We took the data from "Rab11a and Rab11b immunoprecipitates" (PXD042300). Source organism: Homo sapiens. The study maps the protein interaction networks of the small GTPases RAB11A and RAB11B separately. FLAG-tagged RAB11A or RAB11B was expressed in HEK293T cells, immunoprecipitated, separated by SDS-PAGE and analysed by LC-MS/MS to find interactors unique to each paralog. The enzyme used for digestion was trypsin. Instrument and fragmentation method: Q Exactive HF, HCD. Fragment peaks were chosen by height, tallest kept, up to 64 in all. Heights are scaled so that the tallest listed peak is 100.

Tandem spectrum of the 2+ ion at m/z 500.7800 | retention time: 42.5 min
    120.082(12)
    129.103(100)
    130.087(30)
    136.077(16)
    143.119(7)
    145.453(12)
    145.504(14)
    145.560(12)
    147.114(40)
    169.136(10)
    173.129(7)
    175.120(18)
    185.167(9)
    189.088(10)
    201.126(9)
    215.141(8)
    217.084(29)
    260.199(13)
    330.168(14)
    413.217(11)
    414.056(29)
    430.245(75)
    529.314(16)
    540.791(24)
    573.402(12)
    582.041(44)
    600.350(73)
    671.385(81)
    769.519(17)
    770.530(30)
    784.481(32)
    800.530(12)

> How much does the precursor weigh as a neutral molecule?
999.545 Da, where the mass equals 2 times (m/z − 1.00728).

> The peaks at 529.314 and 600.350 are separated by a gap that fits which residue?
The gap comes to 71.036. The residue that fits is alanine (A), residue mass 71.037.

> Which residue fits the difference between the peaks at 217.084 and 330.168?
The spacing of 113.084 matches leucine or isoleucine (L/I), whose residue mass is 113.084.

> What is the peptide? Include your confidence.
TDLAAVPASR - 99%

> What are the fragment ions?
175.120  y1
189.088  a2
217.084  b2
330.168  b3
413.217  y4-NH3
430.245  y4
529.314  y5
600.350  y6
671.385  y7
784.481  y8